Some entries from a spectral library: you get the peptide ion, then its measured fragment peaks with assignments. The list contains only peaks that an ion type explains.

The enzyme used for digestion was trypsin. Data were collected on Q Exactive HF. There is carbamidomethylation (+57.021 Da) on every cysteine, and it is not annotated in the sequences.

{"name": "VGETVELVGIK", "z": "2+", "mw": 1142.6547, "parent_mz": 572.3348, "peaks": [[157.10,59,"b_2"],[173.13,39,"int. TV-28"],[187.07,15,"int. GE"],[201.12,16,"int. TV"],[229.12,11,"int. VE"],[270.11,17,"int. GET-18"],[286.14,24,"b_3"],[288.12,22,"int. GET"],[317.22,85,"y_3"],[330.17,14,"int. ETV"],[342.20,14,"int. VEL"],[369.18,18,"b_4-18"],[399.22,13,"int. ELVG"],[416.29,65,"y_4"],[529.37,44,"y_5"],[658.42,99,"y_6"],[757.48,71,"y_7"],[858.53,58,"y_8"],[987.56,39,"y_9"],[1044.59,100,"y_10"]]}
Est. probability: 0.99

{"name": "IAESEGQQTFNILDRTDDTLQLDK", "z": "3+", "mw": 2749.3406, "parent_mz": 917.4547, "peaks": [[157.13,50,"a_2"],[185.13,100,"b_2"],[186.09,7,"int. GQ"],[199.07,7,"int. ES-18"],[201.09,12,"int. AE"],[217.08,26,"int. ES"],[244.13,8,"y_2-18"],[262.14,26,"y_2"],[288.12,9,"int. AES"],[375.22,26,"y_3"],[401.21,8,"b_4"],[486.26,9,"y_4-17"],[503.28,12,"y_4"],[716.87,12,"y_12^2"],[717.41,38,"y_6"],[903.96,12,"y_15^2"],[1018.51,24,"y_17^2"],[1111.07,27,"y_19^2"],[1175.58,27,"y_20^2"],[1204.62,14,"y_10"],[1219.10,13,"y_21^2"],[1219.60,29,"y_21^2 13C"],[1319.63,31,"y_11"]]}
Est. probability: 0.99

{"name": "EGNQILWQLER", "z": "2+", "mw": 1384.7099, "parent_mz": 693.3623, "peaks": [[159.09,3,"immonium W"],[169.06,14,"b_2-18"],[172.07,6,"int. GN"],[175.12,28,"y_1"],[243.11,13,"int. NQ"],[283.10,37,"b_3-18"],[300.13,27,"int. GNQ"],[301.11,4,"b_3"],[304.16,8,"y_2"],[411.16,28,"b_4-18"],[417.24,9,"y_3"],[429.17,14,"b_4"],[524.24,5,"b_5-18"],[545.30,31,"y_4"],[731.38,70,"y_5"],[844.46,100,"y_6"],[957.54,32,"y_7"],[1085.61,7,"y_8"]]}
Est. probability: 0.99

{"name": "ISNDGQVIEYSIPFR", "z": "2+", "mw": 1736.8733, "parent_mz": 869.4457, "peaks": [[175.12,16,"y_1"],[285.16,23,"int. GQV"],[419.24,100,"y_3"],[782.42,26,"y_6"],[911.46,52,"y_7"],[1024.54,93,"y_8"],[1123.60,29,"y_9"],[1251.70,21,"y_10"],[1308.70,25,"y_11"]]}
Est. probability: 0.99

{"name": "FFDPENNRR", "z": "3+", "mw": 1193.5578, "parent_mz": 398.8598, "peaks": [[175.12,9,"y_1"],[199.11,4,"int. PE-28"],[227.10,3,"int. PE"],[267.15,12,"a_2"],[271.64,1,"y_4-17^2"],[280.16,9,"y_4^2"],[344.68,2,"y_5^2"],[384.20,2,"y_6-18^2"],[384.69,14,"y_6-17^2"],[393.20,100,"y_6^2"],[450.72,4,"y_7^2"],[524.25,4,"y_8^2"],[542.28,8,"y_4-17"],[559.30,1,"y_4"],[611.29,3,"int. PENNR"],[671.32,7,"y_5-17"],[688.35,2,"y_5"],[768.37,2,"y_6-17"]]}
Est. probability: 0.99